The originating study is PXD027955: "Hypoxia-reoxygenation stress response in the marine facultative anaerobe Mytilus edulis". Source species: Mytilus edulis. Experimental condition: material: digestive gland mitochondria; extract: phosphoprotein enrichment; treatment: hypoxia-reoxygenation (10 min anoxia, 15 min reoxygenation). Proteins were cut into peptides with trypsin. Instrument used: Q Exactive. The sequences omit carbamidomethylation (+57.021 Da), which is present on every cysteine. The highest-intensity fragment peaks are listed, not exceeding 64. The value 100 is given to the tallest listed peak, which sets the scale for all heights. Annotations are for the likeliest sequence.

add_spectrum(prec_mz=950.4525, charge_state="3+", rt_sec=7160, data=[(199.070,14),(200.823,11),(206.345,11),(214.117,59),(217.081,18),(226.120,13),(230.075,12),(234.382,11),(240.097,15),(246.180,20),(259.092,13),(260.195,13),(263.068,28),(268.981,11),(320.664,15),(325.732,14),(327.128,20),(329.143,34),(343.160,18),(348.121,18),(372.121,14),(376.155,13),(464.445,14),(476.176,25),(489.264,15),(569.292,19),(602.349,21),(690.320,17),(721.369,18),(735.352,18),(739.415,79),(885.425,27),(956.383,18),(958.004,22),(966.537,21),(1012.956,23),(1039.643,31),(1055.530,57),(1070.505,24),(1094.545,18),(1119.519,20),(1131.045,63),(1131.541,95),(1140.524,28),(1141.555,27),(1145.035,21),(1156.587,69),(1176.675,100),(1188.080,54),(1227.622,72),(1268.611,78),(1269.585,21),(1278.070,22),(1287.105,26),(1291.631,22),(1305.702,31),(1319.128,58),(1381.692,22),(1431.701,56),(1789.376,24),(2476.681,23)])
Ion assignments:
246.180 y2 +VK
489.264 y4 +QD
602.349 y5 +L
739.415 y6 +H
966.537 y8 +LN
1176.675 y10 +PI
1305.702 y11 +E
1131.045 y19^2
214.117 b2 +NV
329.143 b3 +D
476.176 b4 +M[Oxidation]
343.160 int(QDV)
348.121 int(SEM)
376.155 int(DM[Oxidation]L)
1131.541 y19^2 isotope
Ranked matches:
  NVDM[Oxidation]LSEMIQDHDEPILNHLQDVK, good, 90%
Mods: oxidation on M4; Precursor mass error: -0.5 ppm; Bonds covered: 11 of 23; Source protein: NAP1L1 (MEDL_5331, A0A8S3Q040); Protein positions: 194-217; Species: Mytilus edulis